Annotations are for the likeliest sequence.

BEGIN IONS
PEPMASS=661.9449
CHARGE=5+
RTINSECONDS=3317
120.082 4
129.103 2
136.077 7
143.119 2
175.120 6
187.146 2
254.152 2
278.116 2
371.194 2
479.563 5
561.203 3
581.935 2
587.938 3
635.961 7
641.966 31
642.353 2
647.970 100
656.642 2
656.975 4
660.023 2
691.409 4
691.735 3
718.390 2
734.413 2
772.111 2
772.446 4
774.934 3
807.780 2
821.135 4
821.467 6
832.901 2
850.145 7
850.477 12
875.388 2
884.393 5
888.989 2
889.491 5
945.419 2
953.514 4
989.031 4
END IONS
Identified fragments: 129.10 -> y(1)-H2O, 371.19 -> b(3), 718.39 -> y(12)²⁺, 774.93 -> y(13)²⁺, 888.99 -> y(15)²⁺, 889.49 -> y(15)²⁺ M+1, 945.42 -> b(9), 953.51 -> y(16)²⁺, 989.03 -> y(17)²⁺
Suggested sequence: LEQVSSDEGIGTLAEN[+0.9840]LLEALREHPDVNKK
Probability: 0.55
Measured neutral mass: 3304.688 Da

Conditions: Peptides were generated by digestion with trypsin. Setup: Orbitrap Exploris 480, HCD.